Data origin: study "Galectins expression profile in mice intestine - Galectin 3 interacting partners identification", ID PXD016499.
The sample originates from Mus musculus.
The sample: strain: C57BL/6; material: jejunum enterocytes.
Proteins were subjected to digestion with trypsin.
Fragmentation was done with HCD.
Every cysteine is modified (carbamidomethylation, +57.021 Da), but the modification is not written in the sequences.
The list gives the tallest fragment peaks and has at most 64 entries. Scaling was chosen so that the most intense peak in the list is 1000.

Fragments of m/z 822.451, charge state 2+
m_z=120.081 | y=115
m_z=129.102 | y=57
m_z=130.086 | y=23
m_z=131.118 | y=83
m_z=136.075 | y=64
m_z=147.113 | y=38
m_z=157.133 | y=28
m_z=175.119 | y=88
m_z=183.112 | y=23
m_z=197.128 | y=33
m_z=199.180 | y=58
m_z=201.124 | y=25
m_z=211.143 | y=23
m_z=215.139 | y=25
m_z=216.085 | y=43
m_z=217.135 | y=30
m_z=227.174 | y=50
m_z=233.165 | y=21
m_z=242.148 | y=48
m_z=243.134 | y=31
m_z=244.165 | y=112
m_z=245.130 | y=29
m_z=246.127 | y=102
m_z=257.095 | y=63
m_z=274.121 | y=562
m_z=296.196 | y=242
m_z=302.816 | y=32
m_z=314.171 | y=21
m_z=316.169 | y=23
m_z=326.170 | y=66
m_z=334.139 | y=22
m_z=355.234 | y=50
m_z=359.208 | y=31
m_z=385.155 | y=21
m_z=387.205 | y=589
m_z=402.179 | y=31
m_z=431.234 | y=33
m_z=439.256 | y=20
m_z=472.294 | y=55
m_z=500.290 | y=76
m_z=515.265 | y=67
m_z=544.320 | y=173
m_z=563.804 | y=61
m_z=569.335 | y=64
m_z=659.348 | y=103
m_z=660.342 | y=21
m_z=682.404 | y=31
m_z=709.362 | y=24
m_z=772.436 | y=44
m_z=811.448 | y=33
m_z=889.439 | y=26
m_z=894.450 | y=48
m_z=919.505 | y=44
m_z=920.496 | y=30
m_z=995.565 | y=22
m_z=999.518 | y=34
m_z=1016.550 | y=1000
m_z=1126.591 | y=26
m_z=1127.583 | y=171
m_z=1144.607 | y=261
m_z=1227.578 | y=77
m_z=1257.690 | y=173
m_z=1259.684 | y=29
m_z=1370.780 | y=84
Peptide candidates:
  LCLIQPFIDLQQR (confident, 99%)
PTMs: only the fixed ones
Share of listed intensity explained: 73%
Backbone bonds with an ion: 10 of 12
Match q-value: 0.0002
Taxon: Mus musculus
Observed mass: 1642.887 Da
Annotation: Imm-F (120.081), y1 (175.119), internal LI-CO (199.180), internal PF-CO (217.135), internal LI (227.174), internal IQ (242.148), internal PF (245.130), a2 (246.127), b2 (274.121), internal LIQ (355.234), a3 (359.208), b3 (387.205), y3 (431.234), a4 (472.294), b4 (500.290), internal CLIQ (515.265), y4 (544.320), y9-H2O(2+) (563.804), y5 (659.348), y6 (772.436), y7 (919.505), y8-NH3 (999.518), y8 (1016.550), y9-H2O (1126.591), y9-NH3 (1127.583), y9 (1144.607), y10 (1257.690), y11 (1370.780)